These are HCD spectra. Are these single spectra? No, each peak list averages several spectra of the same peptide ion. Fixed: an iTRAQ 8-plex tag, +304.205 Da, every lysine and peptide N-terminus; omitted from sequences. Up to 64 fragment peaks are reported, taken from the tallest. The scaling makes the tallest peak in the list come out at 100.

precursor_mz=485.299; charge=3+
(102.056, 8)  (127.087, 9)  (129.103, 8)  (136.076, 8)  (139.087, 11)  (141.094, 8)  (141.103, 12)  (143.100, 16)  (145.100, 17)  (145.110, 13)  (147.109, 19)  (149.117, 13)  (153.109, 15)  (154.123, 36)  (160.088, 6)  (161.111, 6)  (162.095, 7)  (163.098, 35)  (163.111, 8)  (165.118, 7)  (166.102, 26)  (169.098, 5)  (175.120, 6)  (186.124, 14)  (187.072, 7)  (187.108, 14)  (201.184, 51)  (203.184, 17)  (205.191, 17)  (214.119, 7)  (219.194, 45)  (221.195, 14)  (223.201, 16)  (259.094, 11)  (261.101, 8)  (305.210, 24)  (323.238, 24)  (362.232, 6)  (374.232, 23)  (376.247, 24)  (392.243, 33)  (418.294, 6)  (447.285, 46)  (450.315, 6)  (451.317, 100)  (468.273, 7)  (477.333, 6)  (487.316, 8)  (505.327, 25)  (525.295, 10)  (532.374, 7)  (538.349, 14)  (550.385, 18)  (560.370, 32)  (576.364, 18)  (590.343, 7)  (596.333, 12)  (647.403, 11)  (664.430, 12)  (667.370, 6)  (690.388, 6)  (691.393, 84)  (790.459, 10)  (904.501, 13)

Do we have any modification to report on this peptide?
None.

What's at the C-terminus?
Lysine, written K.

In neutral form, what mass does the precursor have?
In daltons, 1452.875, from (m/z − 1.00728) × 3.

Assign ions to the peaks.
y_1 451.317
y_2 550.385
y_3 664.430
b_1 392.243
b_2 505.327
b_3 576.364
b_4 691.393
b_5 790.459
b_6 904.501
y_2-H2O 532.374
y_3-NH3 647.403
b_2-H2O 487.316
a_2 477.333
whole tag 305.210

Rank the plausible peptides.
SLADVNVK
Est. probability: 99%

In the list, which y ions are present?
y1, y2 and y3.

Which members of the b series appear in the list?
b1, b2, b3, b4, b5 and b6.

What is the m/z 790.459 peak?
m/z 790.459 is due to b_5, that is, the first 5 residues (SLADV), charge 1+.

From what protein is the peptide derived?
Bifunctional protein HldE (hldE, P76658), residues 85 to 92.